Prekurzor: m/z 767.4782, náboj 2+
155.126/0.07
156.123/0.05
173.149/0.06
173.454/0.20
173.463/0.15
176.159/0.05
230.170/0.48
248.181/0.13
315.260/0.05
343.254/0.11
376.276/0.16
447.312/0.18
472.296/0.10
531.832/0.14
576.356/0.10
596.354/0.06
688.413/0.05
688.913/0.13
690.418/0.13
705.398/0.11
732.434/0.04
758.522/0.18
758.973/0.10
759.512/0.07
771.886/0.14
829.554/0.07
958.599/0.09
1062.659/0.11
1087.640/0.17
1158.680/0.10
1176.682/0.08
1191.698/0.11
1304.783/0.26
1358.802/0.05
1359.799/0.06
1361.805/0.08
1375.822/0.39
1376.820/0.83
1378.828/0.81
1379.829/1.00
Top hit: (+229.16)-LEK(+229.16)EEAK(+229.16) (prob. 99%)
Modified residues: a TMT 6/10/11-plex tag on the N-terminus, a TMT 6/10/11-plex tag on K3 and a TMT 6/10/11-plex tag on K7
Molecular formula: C60[13C]12H123N12[15N]3O20
Monoisotopic mass: 1532.9382 Da
Backbone bonds with an ion: 6 of 6
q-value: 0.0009
Source protein: cAMP-dependent protein kinase type I-alpha regulatory subunit (PRKAR1A, P10644)
Protein's organism: Homo sapiens
Residues the ladder does not order: none
Peaks accounted for:
ion	m/z
y1	376.276
y2	447.312
y3	576.356
y4	705.398
y5	1062.659
y5²⁺	531.832
y6	1191.698
y6²⁺	596.354
b1	343.254
b2	472.296
b3	829.554
b4	958.599
b5	1087.640
b6	1158.680
a1	315.260
tag ion	230.170

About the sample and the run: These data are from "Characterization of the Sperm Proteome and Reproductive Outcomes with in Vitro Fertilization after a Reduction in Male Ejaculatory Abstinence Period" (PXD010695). Taxonomy: Homo sapiens. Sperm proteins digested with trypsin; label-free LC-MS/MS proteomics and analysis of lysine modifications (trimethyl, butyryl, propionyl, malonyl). Peptides were generated by digestion with trypsin. Spectra from Orbitrap Fusion, fragmentation method HCD.